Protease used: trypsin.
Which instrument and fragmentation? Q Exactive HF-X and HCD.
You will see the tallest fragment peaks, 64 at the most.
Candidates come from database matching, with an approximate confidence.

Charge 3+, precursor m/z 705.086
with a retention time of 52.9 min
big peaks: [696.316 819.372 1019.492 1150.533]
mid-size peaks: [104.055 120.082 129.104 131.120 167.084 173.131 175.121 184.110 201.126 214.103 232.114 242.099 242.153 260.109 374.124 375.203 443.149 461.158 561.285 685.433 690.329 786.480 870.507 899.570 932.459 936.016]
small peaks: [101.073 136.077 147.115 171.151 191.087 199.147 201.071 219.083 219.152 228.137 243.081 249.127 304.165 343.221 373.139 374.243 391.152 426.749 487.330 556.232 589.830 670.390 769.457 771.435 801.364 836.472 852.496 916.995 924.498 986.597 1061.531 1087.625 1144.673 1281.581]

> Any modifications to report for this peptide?
No, none.

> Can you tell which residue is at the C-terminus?
It is lysine (K).

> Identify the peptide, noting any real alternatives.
{"VVKVDEVTVGTSLTPTLNLK": "99%"}

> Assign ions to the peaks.
  129.104 y1-H2O
  147.115 y1
  171.151 a2
  199.147 b2
  343.221 y6(2+)
  374.243 y3
  426.749 b8-H2O(2+)
  487.330 y4
  670.390 b6
  685.433 y6
  769.457 b7
  786.480 y7
  852.496 b8-H2O
  870.507 b8
  899.570 y8
  986.597 y9
  1144.673 y11

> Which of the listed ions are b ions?
b2, b6, b7 and b8.